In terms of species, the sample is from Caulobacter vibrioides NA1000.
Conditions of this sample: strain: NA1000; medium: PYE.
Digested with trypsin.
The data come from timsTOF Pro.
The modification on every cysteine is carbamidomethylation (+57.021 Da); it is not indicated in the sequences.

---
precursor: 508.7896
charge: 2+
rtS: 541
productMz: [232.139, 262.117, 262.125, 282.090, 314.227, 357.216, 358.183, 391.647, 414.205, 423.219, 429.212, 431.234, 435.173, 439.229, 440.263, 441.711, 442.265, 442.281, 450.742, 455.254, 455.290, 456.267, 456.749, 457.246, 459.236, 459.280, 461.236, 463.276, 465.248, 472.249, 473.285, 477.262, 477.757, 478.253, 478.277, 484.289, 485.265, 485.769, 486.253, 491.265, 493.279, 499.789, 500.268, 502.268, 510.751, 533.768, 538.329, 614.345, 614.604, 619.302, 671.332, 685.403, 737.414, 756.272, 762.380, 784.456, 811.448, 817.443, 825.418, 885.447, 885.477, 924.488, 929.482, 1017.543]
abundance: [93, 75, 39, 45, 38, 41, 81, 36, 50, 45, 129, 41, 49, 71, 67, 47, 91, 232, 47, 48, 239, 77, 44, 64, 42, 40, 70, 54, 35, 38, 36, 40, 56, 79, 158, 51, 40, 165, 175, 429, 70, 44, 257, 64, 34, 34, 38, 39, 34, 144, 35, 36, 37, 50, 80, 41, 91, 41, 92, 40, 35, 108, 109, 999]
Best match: KAVVGTGAADK - 90%
Modified residues: none; Elemental formula: C43H77N13O15; Calculated mass: 1015.5662 Da; Error: -1.5 ppm; Explained intensity: 14%; Bonds covered: 4 of 10; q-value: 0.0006; From protein: Crossover junction endodeoxyribonuclease RuvC (ruvC, Q9A3G6); Protein positions: 117-127; Residues the ladder does not order: K1-A2, G7-K11
What each peak is: y5 461.236, y7 +GT 619.302, y9 +VV 817.443, b5 455.290, b6-H2O 538.329, precursor-H2O(2+) 499.789, precursor-NH3(2+) 500.268